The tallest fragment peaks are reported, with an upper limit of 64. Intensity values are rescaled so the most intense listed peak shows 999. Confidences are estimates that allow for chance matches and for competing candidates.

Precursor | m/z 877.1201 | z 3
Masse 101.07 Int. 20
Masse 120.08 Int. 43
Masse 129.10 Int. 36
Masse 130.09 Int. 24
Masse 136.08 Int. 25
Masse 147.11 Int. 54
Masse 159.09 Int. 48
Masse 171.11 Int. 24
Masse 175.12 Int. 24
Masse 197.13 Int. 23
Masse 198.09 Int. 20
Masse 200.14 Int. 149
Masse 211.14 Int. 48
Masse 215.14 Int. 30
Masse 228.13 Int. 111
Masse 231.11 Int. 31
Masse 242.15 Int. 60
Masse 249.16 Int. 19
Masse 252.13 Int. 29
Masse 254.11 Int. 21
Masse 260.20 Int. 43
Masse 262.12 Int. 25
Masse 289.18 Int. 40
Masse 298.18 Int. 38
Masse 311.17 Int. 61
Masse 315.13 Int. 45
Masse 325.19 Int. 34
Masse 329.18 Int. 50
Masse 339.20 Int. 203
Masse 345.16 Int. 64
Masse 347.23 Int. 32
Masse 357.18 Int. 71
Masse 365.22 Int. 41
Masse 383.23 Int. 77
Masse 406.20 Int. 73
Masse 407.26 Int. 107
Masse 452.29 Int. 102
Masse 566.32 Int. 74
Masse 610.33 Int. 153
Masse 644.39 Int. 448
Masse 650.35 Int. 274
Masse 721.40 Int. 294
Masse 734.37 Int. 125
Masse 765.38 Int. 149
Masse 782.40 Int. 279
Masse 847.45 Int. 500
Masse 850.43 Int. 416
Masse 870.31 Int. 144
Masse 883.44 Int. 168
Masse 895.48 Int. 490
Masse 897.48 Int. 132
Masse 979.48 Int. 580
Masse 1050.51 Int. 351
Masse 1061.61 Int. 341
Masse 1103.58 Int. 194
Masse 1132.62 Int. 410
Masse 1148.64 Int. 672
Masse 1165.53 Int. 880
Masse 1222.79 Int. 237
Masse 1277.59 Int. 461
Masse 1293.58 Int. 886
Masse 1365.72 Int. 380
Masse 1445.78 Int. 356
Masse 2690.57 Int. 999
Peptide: NLTDPLQINTLLQDAEEANEFLK
Confidence: 99%
PTMs: none
Formula: C115H185N29O41
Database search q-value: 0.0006
Measured neutral mass: 2628.338 Da
Stretches of unproven order: N1-L2, D4-Q7, N9-L12, N19-E20
Explained peaks: 147.11 is y1 +K; 260.20 is y2 +L; 407.26 is y3 +F; 650.35 is y5 +NE; 721.40 is y6 +A; 850.43 is y7 +E; 979.48 is y8 +E; 1050.51 is y9 +A; 1165.53 is y10 +D; 1293.58 is y11 +Q; 228.13 is b2 +NL; 329.18 is b3 +T; 782.40 is b7; 895.48 is b8 +I; 129.10 is y1-H2O; 130.09 is y1-NH3; 311.17 is b3-H2O; 765.38 is b7-NH3; 200.14 is a2; 197.13 is int. LT-H2O; 211.14 is int. PL; 215.14 is int. LT; 242.15 is int. LQ; 315.13 is int. QDA; 339.20 is int. PLQ; 357.18 is int. LQD; 452.29 is int. PLQI; 101.07 is imm(Q); 120.08 is imm(F)

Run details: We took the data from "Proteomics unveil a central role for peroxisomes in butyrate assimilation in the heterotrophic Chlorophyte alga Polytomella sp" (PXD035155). Organism of origin: Polytomella sp. SAG 198.80. The sample: strain: SAG 198.80; material: cells; medium: HBP medium with butyrate (1 gC/L); time: exponential growth phase. Digestion enzyme: trypsin. MS/MS acquired on Q Exactive HF.